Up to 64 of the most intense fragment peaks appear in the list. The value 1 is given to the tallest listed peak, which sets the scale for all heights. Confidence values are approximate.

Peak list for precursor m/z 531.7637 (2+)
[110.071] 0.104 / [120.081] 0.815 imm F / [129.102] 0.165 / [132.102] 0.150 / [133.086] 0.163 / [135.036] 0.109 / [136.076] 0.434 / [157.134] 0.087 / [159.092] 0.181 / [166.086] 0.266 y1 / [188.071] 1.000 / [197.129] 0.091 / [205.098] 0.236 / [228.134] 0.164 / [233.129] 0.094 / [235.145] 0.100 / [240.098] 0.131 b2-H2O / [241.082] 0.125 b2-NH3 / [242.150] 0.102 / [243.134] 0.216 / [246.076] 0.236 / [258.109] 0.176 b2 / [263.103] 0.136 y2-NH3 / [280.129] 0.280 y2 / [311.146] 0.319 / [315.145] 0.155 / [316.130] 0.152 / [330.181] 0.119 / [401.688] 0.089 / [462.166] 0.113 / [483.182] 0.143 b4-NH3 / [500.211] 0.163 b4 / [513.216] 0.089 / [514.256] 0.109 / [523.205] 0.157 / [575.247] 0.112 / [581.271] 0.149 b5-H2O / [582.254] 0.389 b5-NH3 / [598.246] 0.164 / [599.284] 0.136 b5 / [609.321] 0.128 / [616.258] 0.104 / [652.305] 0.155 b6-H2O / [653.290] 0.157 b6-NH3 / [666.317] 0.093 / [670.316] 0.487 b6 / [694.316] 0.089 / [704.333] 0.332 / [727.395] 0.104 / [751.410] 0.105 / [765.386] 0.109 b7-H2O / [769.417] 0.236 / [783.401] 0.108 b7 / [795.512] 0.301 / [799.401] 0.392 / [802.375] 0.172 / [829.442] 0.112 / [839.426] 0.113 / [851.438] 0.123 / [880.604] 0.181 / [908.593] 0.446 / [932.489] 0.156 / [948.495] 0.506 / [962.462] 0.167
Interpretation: QEQNVALNF, probability 99%
PTMs: none; Theoretical neutral mass: 1061.5142 Da; Precursor mass error: -1.2 ppm; Matched intensity: 30%; Bond coverage: 6 of 8; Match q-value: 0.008; Order not shown by the fragments: Q1-E2, Q3-N4

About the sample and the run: The analysed material came from Homo sapiens. Sample details: material: primary tumor tissue (sigmoid colon); clinical group: colon adenocarcinoma; extract: HLA class I peptides (W6/32 immunoprecipitation). The samples were not digested with a protease. Instrument | Orbitrap Ascend.